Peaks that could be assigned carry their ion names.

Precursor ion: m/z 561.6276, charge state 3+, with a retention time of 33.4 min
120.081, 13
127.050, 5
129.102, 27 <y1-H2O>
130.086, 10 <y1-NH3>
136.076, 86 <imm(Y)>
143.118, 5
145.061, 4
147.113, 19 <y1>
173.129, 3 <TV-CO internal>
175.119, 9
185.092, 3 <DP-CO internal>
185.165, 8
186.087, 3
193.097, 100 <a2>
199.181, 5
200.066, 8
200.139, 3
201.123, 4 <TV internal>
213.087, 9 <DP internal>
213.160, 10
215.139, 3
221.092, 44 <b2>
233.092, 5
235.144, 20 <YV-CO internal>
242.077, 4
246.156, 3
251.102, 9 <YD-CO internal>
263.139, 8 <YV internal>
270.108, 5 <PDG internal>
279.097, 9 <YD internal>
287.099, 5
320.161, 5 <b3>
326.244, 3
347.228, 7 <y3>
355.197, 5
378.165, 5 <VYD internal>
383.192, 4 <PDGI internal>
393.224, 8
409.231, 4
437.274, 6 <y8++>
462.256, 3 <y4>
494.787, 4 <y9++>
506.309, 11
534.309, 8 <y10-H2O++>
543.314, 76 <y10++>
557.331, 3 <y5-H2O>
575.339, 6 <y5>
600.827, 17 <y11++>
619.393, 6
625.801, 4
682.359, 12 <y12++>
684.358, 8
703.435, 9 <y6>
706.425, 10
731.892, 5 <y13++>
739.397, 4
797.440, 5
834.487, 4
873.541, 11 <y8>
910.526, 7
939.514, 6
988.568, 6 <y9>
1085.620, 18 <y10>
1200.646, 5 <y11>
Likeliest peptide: GYVYDPDGIKLDTVK
Est. probability: 99%
Mods: none
Explained intensity: 76%
Bond coverage: 11 of 14
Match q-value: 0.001
Protein match: Glutamate dehydrogenase (Cthe_0374, A3DCD3)
Observed mass: 1681.861 Da
Stretches of unproven order: G1-Y2, G8-I9, T13-V14

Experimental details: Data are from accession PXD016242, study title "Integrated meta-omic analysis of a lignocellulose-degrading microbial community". Experimental condition: organism: SEM1b microbial consortium (Ruminiclostridium thermocellum, Coprothermobacter proteolyticus, Methanothermobacter thermautotrophicus and others); material: cells from culture; medium: spruce cellulose medium; time: 23 h. Digest: trypsin. MS/MS on Q Exactive, fragmentation by HCD.